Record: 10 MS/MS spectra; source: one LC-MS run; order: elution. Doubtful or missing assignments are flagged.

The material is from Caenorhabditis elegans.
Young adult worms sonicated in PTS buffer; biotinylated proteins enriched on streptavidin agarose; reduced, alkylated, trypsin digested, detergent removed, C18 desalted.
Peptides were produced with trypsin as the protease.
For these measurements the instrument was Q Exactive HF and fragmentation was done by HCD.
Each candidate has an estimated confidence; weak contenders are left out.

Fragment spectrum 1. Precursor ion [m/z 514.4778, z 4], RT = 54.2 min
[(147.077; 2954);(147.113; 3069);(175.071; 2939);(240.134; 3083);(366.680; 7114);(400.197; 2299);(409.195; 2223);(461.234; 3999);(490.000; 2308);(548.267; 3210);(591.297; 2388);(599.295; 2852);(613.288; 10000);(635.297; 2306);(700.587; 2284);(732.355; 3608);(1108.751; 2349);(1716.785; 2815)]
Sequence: SSDYKGGRPHS(ph)APSSGQEK
Est. probability: 0.70
Next best: SS(ph)DYKGGRPHSAPSSGQEK (prob. 0.10); S(ph)SDYKGGRPHSAPSSGQEK (prob. 0.10)
Protein match: K Homology domain-containing protein (imph-1, K8FE02)
Peak identities, taking the likeliest candidate: 613.29: b12-H3PO4^2 | 366.68: y7^2 | 461.23: y4 | 732.36: y7 | 548.27: y5 | 147.11: y1 | 147.08: a2 | 175.07: b2 | 635.30: y6

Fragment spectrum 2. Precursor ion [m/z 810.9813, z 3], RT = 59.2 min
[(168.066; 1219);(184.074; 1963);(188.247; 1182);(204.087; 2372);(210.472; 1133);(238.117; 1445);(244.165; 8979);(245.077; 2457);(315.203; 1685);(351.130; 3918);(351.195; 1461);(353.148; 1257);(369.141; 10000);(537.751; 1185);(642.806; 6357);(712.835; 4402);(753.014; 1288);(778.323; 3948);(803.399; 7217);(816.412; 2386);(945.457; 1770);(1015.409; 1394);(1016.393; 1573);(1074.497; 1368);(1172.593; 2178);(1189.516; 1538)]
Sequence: RAETS(ph)DEEDEDEEDEKEAPK
Est. probability: 0.60
Next best: RAET(ph)SDEEDEDEEDEKEAPK (prob. 0.30)
Protein match: Chromo domain-containing protein (cec-5, Q19973)
Peak identities, taking the likeliest candidate: 244.17: y2 | 778.32: precursor-H3PO4^3 | 816.41: y7 | 945.46: y8 | 315.20: y3 | 1189.52: y10 | 351.20: y6^2 | 1074.50: y9 | 537.75: y9^2

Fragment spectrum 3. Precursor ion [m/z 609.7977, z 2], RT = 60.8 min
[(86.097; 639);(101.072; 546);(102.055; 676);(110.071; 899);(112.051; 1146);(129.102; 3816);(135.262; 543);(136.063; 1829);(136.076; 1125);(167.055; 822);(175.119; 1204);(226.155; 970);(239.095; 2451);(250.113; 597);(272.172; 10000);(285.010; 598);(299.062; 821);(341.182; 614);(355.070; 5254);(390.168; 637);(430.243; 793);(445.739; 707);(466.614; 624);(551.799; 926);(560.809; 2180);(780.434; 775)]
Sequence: KPDPQLTS(ph)PR
Est. probability: 0.65
Next best: KPDPQLT(ph)SPR (prob. 0.35)
Protein match: PHD-type domain-containing protein (set-16, G5EGI1)
Peak identities, taking the likeliest candidate: 272.17: y2 | 560.81: precursor-H3PO4^2 | 175.12: y1 | 226.16: b2 | 86.10: imm. L/I | 341.18: b3 | 101.07: imm. Q

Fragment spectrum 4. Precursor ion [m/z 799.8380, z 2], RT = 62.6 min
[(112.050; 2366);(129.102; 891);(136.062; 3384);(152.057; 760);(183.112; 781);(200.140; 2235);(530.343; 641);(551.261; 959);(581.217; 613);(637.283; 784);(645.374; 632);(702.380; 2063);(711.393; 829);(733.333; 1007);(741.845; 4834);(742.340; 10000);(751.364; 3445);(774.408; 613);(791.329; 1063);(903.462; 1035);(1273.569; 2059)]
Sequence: QVGDS(ph)EEEDNIRK
Est. probability: 0.99
Monoisotopic mass: 1597.6621 Da
Peak identities: 200.14: a2 | 1273.57: y11-H3PO4 | 791.33: precursor-NH3^2 | 903.46: y7 | 551.26: y9-H3PO4^2 | 129.10: y1-H2O | 637.28: y11-H3PO4^2 | 530.34: y4 | 645.37: y5 | 774.41: y6

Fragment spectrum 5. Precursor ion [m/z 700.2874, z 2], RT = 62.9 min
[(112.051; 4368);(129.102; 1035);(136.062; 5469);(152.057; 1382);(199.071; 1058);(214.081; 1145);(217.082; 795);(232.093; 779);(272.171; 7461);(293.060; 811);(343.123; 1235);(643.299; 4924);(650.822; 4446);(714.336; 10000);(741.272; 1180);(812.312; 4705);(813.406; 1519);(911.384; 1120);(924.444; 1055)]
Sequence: SGSEQVAGNMS(ph)PR
Est. probability: 0.90
Monoisotopic mass: 1398.5599 Da
Protein match: DNA replication licensing factor mcm-4 (mcm-4, Q95XQ8)
Peak identities: 714.34: y7-H3PO4 | 272.17: y2 | 643.30: y6-H3PO4 | 812.31: y7 | 813.41: y8-H3PO4 | 343.12: b4-H2O | 741.27: y6 | 214.08: b3-H2O | 911.38: y8 | 199.07: int. SE-H2O | 217.08: int. SE | 232.09: b3

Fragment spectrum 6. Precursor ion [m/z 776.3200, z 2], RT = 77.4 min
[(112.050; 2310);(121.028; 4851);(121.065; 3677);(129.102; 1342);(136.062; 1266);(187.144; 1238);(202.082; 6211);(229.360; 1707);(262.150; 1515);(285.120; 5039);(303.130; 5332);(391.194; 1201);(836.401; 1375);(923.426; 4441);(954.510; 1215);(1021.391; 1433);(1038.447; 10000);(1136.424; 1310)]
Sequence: SNTIDSSAS(ph)FAESR
Est. probability: 0.55
Next best: SNTIDSS(ph)ASFAESR (prob. 0.40)
Protein match: G domain-containing protein (C18B2.5, H2KYV3)
Peak identities, taking the likeliest candidate: 1038.45: y10-H3PO4 | 202.08: b2 | 303.13: b3 | 285.12: b3-H2O | 923.43: y9-H3PO4 | 262.15: y2 | 1021.39: y9 | 836.40: y8-H3PO4 | 1136.42: y10 | 391.19: y3

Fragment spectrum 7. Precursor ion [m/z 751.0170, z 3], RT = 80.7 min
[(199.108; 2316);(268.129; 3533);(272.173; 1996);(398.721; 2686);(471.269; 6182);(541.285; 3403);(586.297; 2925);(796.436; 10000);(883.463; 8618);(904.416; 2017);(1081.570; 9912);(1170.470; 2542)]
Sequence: KFSTNEGAS(ph)PAPTSPIDAQPR
Est. probability: 0.60
Next best: KFS(ph)TNEGASPAPTSPIDAQPR (prob. 0.15); KFST(ph)NEGASPAPTSPIDAQPR (prob. 0.10)
Protein match: Expressed conserved protein (CELE_M01H9.3, H2L0G8)
Peak identities, taking the likeliest candidate: 796.44: y7 | 1081.57: y10 | 883.46: y8 | 471.27: y4 | 541.29: y10^2 | 586.30: y5 | 398.72: y7^2 | 199.11: int. PT | 904.42: b9-H3PO4 | 272.17: y2

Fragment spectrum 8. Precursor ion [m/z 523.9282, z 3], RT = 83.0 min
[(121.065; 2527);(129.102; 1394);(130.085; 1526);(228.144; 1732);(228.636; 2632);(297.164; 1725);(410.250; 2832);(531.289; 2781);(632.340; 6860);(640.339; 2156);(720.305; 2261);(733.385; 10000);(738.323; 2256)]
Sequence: RAS(ph)ITEVTTENLR
Est. probability: 0.98
Monoisotopic mass: 1568.7560 Da
Protein match: Protein clarinet (cla-1, W6RTA4)
Peak identities: 733.39: y6 | 632.34: y5 | 410.25: b4-H3PO4 | 531.29: y4 | 720.31: b6-H2O | 738.32: b6 | 640.34: b6-H3PO4 | 228.14: b2 | 297.16: b3-H3PO4

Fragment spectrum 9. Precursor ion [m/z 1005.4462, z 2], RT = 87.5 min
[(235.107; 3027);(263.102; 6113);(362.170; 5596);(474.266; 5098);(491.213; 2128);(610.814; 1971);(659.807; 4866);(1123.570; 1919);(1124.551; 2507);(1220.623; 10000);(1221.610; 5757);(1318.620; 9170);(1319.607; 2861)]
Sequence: DFVESNPPPSELGS(ph)PTTR
Est. probability: 0.80
Next best: DFVESNPPPS(ph)ELGSPTTR (prob. 0.10)
Peak identities, taking the likeliest candidate: 1220.62: y12-H3PO4 | 263.10: b2 | 362.17: b3 | 474.27: y4 | 659.81: y12^2 | 235.11: a2 | 491.21: b4 | 610.81: y12-H3PO4^2 | 1123.57: y11-H3PO4

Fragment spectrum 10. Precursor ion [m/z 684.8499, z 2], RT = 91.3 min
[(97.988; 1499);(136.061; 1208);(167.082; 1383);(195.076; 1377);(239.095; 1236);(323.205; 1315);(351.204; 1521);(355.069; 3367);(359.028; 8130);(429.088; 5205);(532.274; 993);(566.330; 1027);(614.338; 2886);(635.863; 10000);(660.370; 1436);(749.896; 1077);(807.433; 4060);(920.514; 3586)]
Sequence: AS(ph)PIIFKEEVR
Est. probability: 0.90
Monoisotopic mass: 1367.6850 Da
Protein match: t-SNARE coiled-coil homology domain-containing protein (syx-18, O76413)
Peak identities: 635.86: precursor-H3PO4^2 | 807.43: y6 | 920.51: y7 | 351.20: b4-H3PO4 | 660.37: y5 | 532.27: y4